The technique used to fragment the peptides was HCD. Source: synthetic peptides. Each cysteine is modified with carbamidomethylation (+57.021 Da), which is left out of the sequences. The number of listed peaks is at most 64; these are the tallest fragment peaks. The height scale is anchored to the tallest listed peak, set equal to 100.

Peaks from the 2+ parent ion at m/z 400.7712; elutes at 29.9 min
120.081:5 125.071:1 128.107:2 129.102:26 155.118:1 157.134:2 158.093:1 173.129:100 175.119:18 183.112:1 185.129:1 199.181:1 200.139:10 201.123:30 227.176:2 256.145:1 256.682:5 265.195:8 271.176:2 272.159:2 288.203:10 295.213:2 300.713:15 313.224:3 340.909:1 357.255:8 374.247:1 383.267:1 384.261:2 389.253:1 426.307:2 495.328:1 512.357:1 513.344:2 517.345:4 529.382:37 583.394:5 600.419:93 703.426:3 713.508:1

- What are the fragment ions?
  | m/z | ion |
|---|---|
| 175.119 | y(1)+ |
| 288.203 | y(2)+ |
| 529.382 | y(4)+ |
| 265.195 | y(4)++ |
| 600.419 | y(5)+ |
| 300.713 | y(5)++ |
| 713.508 | y(6)+ |
| 357.255 | y(6)++ |
| 201.123 | b(2)+ |
| 272.159 | b(3)+ |
| 513.344 | b(5)+ |
| 158.093 | y(1)-NH3+ |
| 271.176 | y(2)-NH3+ |
| 384.261 | y(3)-NH3+ |
| 512.357 | y(4)-NH3+ |
| 256.682 | y(4)-NH3++ |
| 583.394 | y(5)-NH3+ |
| 183.112 | b(2)-H2O+ |
| 495.328 | b(5)-H2O+ |
| 173.129 | a(2)+ |
| 157.134 | int(LA-CO) |
| 185.129 | int(LA) |
| 199.181 | int(IL-CO) |
| 200.139 | int(AK) |
| 227.176 | int(IL) |
| 313.224 | int(LAK) |
| 426.307 | int(LAKI) |

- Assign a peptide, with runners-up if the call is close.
  SLAKILR
Confidence in the match: 0.95

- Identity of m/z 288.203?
  The peak at m/z 288.203 comes from y(2)+, that is, the last 2 residues (LR), charge 1+.

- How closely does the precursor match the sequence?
  With a calculated m/z of 400.7713, the error comes to -0.2 ppm.